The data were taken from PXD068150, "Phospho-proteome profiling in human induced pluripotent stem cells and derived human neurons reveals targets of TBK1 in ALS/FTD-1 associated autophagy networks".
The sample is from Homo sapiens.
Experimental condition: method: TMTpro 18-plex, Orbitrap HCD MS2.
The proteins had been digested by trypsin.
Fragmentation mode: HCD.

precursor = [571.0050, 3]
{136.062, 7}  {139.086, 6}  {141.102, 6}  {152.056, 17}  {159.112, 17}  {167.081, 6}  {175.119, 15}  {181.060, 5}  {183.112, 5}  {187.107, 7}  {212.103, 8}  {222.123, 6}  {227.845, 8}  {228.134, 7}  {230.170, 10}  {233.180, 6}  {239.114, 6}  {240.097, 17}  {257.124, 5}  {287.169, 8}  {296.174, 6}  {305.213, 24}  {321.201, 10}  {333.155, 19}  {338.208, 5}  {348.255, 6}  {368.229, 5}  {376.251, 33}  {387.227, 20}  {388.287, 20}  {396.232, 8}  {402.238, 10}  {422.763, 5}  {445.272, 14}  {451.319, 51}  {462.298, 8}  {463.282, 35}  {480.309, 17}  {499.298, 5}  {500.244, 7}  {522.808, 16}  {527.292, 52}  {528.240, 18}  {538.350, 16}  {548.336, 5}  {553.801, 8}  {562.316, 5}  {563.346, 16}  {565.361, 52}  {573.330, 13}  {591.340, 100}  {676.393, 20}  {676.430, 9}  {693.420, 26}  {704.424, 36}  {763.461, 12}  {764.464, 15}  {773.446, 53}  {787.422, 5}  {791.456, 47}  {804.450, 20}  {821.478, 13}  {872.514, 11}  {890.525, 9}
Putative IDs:
1. (tmtpro)-ASQLSVQQNK(tmtpro): high
Mods: a TMTpro tag on the N-terminus and a TMTpro tag on K10; Precursor mass error: +0.6 ppm; Intensity explained: 61%; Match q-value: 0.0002
What each peak is: [(159.11, "int(SV-CO)"), (187.11, "int(SV)"), (228.13, "int(VQ)"), (257.12, "int(QQ)"), (305.21, "intact tag"), (348.26, "a1"), (376.25, "b1"), (445.27, "b2-H2O"), (451.32, "y1"), (463.28, "b2"), (548.34, "y2-NH3"), (563.35, "a3"), (565.36, "y2"), (573.33, "b3-H2O"), (591.34, "b3"), (676.39, "y3-NH3"), (676.43, "a4"), (693.42, "y3"), (704.42, "b4"), (763.46, "a5"), (773.45, "b5-H2O"), (791.46, "b5"), (804.45, "y4-NH3"), (821.48, "y4"), (872.51, "b6-H2O"), (890.53, "b6")]